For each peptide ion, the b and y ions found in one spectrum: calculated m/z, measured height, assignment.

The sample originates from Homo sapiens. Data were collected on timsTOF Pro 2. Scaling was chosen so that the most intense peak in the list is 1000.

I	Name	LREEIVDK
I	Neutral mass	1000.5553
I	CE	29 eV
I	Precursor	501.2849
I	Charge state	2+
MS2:
262.1397 ... 261 y(2)
270.1924 ... 457 b(2)
361.2082 ... 152 y(3)
474.2922 ... 337 y(4)
528.2776 ... 505 b(4)
603.3348 ... 293 y(5)
641.3617 ... 348 b(5)
732.3774 ... 315 y(6)
740.4301 ... 370 b(6)
855.4570 ... 1000 b(7)
$$$$

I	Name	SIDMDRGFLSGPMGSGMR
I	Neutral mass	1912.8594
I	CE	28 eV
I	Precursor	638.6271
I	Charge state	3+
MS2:
396.6782 ... 620 y(8)++
450.2129 ... 780 y(4)
507.2344 ... 440 y(5)
518.2501 ... 320 b(9)++
638.2749 ... 220 y(6)
704.3234 ... 540 b(13)++
718.3188 ... 500 b(6)
735.3276 ... 370 y(7)
775.3403 ... 320 b(7)
792.3491 ... 100 y(8)
857.3789 ... 1000 y(16)++
879.3812 ... 990 y(9)
922.4088 ... 290 b(8)
992.4652 ... 390 y(10)
1035.4928 ... 550 b(9)
1122.5248 ... 400 b(10)
1139.5336 ... 100 y(11)
1179.5463 ... 430 b(11)
$$$$

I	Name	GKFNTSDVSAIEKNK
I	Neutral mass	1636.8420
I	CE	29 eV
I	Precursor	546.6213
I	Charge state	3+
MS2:
261.1557 ... 326 y(2)
389.2507 ... 377 y(3)
444.7611 ... 391 y(8)++
447.2350 ... 196 b(4)
518.2933 ... 254 y(4)
548.2827 ... 370 b(5)
631.3774 ... 572 y(5)
635.3148 ... 594 b(6)
653.3359 ... 268 y(12)++
702.4145 ... 370 y(6)
726.8701 ... 406 y(13)++
750.3417 ... 551 b(7)
789.4465 ... 1000 y(7)
849.4101 ... 268 b(8)
888.5149 ... 384 y(8)
936.4421 ... 80 b(9)
1003.5419 ... 217 y(9)
1090.5739 ... 290 y(10)
1191.6216 ... 275 y(11)
$$$$

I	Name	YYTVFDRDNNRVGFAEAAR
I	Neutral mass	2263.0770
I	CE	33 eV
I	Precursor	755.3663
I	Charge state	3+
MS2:
327.1339 ... 596 b(2)
446.2358 ... 483 y(4)
517.2729 ... 730 y(5)
545.7913 ... 854 y(10)++
602.8127 ... 1000 y(11)++
664.3413 ... 584 y(6)
721.3628 ... 506 y(7)
722.8339 ... 551 b(11)++
789.3454 ... 337 b(6)
820.4312 ... 247 y(8)
1045.4900 ... 551 b(18)++
1060.4734 ... 461 b(8)
$$$$

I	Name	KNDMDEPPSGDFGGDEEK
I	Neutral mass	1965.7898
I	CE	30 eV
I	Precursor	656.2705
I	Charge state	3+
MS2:
276.1554 ... 89 y(2)
358.1721 ... 221 b(3)
391.1718 ... 167 y(7)++
405.1980 ... 89 y(3)
415.6711 ... 299 b(7)++
489.2126 ... 157 b(4)
520.2249 ... 171 y(4)
569.2384 ... 238 y(11)++
577.2464 ... 132 y(5)
593.7377 ... 203 b(11)++
604.2396 ... 153 b(5)
617.7648 ... 840 y(12)++
634.2679 ... 520 y(6)
667.2719 ... 356 b(12)++
682.2861 ... 110 y(13)++
695.7827 ... 313 b(13)++
733.2821 ... 1000 b(6)
781.3363 ... 345 y(7)
830.3349 ... 448 b(7)
896.3632 ... 221 y(8)
910.8494 ... 149 b(17)++
953.3847 ... 260 y(9)
1014.4197 ... 132 b(9)
1040.4167 ... 299 y(10)
1071.4412 ... 100 b(10)
1137.4695 ... 214 y(11)
1186.4681 ... 142 b(11)
1234.5222 ... 82 y(12)
$$$$